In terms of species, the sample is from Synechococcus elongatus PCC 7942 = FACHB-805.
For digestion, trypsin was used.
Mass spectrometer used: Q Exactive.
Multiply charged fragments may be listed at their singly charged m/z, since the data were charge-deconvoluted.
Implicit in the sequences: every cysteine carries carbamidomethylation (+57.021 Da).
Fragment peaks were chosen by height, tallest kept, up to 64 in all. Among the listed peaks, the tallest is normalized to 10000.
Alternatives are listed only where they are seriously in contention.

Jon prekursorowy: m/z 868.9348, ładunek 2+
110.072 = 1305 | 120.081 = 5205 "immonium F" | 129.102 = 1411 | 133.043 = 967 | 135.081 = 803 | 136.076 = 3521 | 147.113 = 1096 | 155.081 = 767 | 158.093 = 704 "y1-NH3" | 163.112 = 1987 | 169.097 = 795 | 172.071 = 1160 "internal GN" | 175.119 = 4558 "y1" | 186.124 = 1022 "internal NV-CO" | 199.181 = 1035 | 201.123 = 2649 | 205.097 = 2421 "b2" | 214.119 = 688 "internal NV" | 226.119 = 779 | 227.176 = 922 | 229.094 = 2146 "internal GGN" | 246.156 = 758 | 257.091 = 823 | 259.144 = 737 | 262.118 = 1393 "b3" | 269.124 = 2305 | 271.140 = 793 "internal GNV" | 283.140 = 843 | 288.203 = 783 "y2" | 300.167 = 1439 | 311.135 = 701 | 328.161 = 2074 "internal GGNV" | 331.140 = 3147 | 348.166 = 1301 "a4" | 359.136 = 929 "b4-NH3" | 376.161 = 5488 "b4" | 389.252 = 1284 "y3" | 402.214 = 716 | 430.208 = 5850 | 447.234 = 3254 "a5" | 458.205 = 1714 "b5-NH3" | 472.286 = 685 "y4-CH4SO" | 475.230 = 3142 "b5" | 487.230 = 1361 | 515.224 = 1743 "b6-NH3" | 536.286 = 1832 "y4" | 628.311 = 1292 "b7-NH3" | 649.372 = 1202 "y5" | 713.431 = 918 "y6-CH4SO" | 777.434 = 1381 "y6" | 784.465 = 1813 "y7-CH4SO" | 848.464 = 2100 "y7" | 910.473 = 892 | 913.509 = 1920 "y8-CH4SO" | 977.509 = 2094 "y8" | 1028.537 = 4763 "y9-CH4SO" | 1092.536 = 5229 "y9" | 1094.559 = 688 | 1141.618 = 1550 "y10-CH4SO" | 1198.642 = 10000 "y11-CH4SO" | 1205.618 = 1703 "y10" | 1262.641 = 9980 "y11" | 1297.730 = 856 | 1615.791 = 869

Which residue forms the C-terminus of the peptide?
Arginine, R.

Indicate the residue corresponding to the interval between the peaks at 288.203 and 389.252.
Subtraction gives 101.049, which matches the residue mass of threonine (T) (101.048).

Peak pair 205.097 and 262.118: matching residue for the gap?
Between the peaks lies a gap of 57.021, matching glycine (G), for which the residue mass is 57.021.

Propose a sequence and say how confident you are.
FGGNVGLDEAQIM[Oxidation]TLR
Match confidence: firm
Alternative assignments: none

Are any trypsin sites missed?
None present.